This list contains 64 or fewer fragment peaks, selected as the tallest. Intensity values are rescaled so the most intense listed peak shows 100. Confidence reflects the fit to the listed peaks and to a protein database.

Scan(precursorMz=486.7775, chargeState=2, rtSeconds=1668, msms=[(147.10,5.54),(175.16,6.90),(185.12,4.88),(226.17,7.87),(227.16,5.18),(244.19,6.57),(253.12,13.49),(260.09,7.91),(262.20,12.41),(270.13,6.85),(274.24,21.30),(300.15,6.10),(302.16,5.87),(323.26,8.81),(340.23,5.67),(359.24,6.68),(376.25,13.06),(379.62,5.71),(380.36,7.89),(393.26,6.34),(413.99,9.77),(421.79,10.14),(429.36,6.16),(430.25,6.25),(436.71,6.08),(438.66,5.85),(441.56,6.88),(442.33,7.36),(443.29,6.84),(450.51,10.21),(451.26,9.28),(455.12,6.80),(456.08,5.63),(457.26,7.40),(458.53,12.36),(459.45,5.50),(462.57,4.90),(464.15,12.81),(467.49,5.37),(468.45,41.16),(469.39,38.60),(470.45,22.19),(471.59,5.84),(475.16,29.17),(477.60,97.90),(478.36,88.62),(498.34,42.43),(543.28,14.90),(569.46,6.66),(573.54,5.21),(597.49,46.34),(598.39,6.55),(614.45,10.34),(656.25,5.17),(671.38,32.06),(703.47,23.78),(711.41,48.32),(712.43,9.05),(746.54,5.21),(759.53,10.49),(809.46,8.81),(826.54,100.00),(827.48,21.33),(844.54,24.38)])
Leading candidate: LRVEVNDK
How sure: confident, 99%
Precursor error: +0.5 ppm; Matched intensity: 49%; Backbone bonds with an ion: 6 of 7; Protein: PTS system glucose-specific EIICBA component (ptsG, A6QDH3); Residues whose order the peaks leave open: V3-E4
Marked peaks:
- y1, 147.10
- y2, 262.20
- y3, 376.25
- y4, 475.16
- y6, 703.47
- y7++, 430.25
- b4, 498.34
- b5, 597.49
- b6, 711.41
- b7, 826.54
- b7++, 413.99
- y2-H2O, 244.19
- y3-NH3, 359.24
- y4-H2O, 457.26
- b2-NH3, 253.12
- b7-NH3, 809.46
- a5, 569.46
- prec-H2O++, 477.60
- b5 13C, 598.39
- b6 13C, 712.43
- b7 13C, 827.48

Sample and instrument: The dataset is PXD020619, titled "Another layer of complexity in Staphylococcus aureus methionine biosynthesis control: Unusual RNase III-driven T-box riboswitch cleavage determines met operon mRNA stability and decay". organism=Staphylococcus aureus subsp. aureus str. Newman. Digestion of the proteins employed trypsin. Which fragmentation method? CID. MS2 resolution: low (0.5 m/z tolerance).